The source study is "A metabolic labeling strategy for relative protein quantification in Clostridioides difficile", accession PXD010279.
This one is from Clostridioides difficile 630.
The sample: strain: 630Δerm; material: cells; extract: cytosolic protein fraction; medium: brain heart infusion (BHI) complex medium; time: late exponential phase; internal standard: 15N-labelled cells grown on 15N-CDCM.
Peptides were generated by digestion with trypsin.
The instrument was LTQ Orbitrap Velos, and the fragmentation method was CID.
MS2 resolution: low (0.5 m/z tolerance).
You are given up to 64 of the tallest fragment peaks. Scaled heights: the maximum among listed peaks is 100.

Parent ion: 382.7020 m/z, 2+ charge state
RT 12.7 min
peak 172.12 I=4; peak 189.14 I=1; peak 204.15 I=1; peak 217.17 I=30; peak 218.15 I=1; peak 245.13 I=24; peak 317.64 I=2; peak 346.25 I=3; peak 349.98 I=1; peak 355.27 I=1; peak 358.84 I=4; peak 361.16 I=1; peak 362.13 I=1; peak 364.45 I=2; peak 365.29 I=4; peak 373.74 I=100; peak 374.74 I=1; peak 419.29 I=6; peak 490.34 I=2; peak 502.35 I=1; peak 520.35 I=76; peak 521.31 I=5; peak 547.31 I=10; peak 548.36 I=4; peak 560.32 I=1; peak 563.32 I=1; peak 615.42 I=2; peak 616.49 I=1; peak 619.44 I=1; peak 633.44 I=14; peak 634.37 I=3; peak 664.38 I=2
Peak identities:
419.29  y4
520.35  y5
633.44  y6
245.13  b2
346.25  b3
490.34  b5
217.17  a2
373.74  p-18^2+
521.31  y5 isotope
634.37  y6 isotope
Sequence: MLTGSQK [very strong, 99%]
Calculated mass: 763.3898 Da | Backbone bonds with an ion: 4 of 6 | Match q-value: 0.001 | Protein match: Cell wall protein cwp22 (cwp22, Q183E7) | Species: Clostridioides difficile | Neutral mass: 763.389 Da | Order not shown by the fragments: G4-S5, Q6-K7